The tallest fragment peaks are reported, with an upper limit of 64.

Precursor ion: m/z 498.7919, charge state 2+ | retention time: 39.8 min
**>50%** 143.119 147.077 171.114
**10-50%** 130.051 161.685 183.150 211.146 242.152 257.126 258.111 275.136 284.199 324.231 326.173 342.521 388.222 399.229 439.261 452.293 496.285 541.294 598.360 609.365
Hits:
#1 GLLDPILQQ (prob. 0.99)
PTMs: none
Elemental formula: C45H77N11O14
Calculated monoisotopic mass: 995.5651 Da
Precursor error: +4.1 ppm
Share of listed intensity explained: 94%
Bonds covered: 7 of 8
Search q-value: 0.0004
Identified fragments:
- 130.05: y1-NH3+
- 143.12: a2+
- 147.08: y1+
- 171.11: b2+
- 183.15: internal-PI-CO
- 211.15: internal-PI
- 242.15: internal-LQ
- 257.13: y2-H2O+
- 258.11: y2-NH3+
- 275.14: y2+
- 284.20: b3+
- 324.23: internal-PIL
- 326.17: internal-LDP
- 388.22: y3+
- 399.23: b4+
- 439.26: internal-LLDP
- 452.29: internal-PILQ
- 496.29: b5+
- 598.36: y5+
- 609.37: b6+

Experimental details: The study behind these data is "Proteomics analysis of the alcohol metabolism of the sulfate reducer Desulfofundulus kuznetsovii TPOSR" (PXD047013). Taxon: Desulfofundulus sp. TPOSR. Experimental condition: strain: TPOSR (DSM 110707); genome: GCF_011393055.1; material: cells; time: mid-exponential phase. Proteolysis was carried out with trypsin. Instrument: Orbitrap Exploris 480; fragmentation: HCD.